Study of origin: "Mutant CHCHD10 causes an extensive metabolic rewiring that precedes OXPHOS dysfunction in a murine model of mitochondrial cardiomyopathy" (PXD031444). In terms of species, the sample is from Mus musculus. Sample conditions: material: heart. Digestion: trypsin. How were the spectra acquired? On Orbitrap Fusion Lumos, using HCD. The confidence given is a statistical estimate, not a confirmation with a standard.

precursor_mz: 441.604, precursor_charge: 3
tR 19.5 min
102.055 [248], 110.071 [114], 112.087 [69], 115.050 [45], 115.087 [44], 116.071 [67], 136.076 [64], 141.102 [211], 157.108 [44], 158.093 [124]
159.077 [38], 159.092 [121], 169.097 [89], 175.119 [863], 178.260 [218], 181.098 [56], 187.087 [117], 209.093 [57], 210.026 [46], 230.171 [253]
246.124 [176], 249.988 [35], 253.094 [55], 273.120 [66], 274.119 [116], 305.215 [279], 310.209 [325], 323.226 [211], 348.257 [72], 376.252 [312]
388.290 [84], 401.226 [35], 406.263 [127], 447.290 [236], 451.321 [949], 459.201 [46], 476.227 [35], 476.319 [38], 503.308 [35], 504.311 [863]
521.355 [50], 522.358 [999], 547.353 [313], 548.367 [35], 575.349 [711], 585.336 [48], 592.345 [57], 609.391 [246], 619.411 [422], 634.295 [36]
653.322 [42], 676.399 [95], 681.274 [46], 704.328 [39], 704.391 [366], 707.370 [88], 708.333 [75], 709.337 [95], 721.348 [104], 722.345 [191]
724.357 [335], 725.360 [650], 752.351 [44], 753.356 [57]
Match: (tmtpro)-AAGAEPAK(tmtpro), probability 99%
PTMs: a TMTpro tag on the N-terminus and a TMTpro tag on K8
Chemical formula: C46[13C]14H101N11[15N]4O17
Theoretical neutral mass: 1321.7851 Da
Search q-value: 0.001
From protein: UBX domain-containing protein 6 (Ubxn6, Q99PL6)
Residues: 420-427
Order not fixed by the main ion series: none
Identified fragments: 102.055 is imm(E), 141.102 is internal PA-CO, 169.097 is internal PA, 305.215 is whole tag, 310.209 is y3(2+), 348.257 is a1, 376.252 is b1, 447.290 is b2, 451.321 is y1, 476.319 is a3, 504.311 is b3, 522.358 is y2, 547.353 is a4, 575.349 is b4, 619.411 is y3, 676.399 is a5, 704.391 is b5